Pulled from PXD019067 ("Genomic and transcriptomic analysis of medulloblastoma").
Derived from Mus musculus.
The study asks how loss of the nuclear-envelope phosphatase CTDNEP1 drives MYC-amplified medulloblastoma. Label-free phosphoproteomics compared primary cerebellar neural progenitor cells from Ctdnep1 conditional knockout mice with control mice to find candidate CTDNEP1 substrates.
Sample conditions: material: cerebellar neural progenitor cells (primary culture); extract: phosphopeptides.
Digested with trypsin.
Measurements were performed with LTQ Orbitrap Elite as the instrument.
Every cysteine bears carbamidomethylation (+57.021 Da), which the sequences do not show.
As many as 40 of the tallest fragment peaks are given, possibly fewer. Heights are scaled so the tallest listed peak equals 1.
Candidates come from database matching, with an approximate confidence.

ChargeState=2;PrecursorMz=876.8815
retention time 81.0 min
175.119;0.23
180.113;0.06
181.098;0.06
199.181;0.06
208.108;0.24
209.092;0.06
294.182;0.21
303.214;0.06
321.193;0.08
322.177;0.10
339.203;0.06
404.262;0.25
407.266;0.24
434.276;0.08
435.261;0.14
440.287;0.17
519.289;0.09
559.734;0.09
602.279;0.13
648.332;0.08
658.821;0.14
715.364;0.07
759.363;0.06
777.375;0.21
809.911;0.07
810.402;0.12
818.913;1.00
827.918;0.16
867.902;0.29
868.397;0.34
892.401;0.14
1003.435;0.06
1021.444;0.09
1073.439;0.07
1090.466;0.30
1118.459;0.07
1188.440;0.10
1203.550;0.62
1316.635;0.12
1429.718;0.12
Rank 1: AELGM[Oxidation]NDS[Phospho]PSQSPPVK
ID confidence: 0.25
Next best: AELGM[Oxidation]NDSPSQS[Phospho]PPVK 0.25; AELGM[Oxidation]NDSPS[Phospho]QSPPVK 0.05
Peak annotations, assuming the first:
175.119;0.23 = n/a
180.113;0.06 = n/a
181.098;0.06 = n/a
199.181;0.06 = n/a
208.108;0.24 = n/a
209.092;0.06 = n/a
294.182;0.21 = n/a
303.214;0.06 = n/a
321.193;0.08 = n/a
322.177;0.10 = n/a
339.203;0.06 = n/a
404.262;0.25 = n/a
407.266;0.24 = n/a
434.276;0.08 = n/a
435.261;0.14 = n/a
440.287;0.17 = y4
519.289;0.09 = n/a
559.734;0.09 = n/a
602.279;0.13 = n/a
648.332;0.08 = n/a
658.821;0.14 = n/a
715.364;0.07 = n/a
759.363;0.06 = n/a
777.375;0.21 = n/a
809.911;0.07 = n/a
810.402;0.12 = n/a
818.913;1.00 = n/a
827.918;0.16 = n/a
867.902;0.29 = n/a
868.397;0.34 = n/a
892.401;0.14 = n/a
1003.435;0.06 = n/a
1021.444;0.09 = n/a
1073.439;0.07 = n/a
1090.466;0.30 = n/a
1118.459;0.07 = n/a
1188.440;0.10 = n/a
1203.550;0.62 = n/a
1316.635;0.12 = n/a
1429.718;0.12 = n/a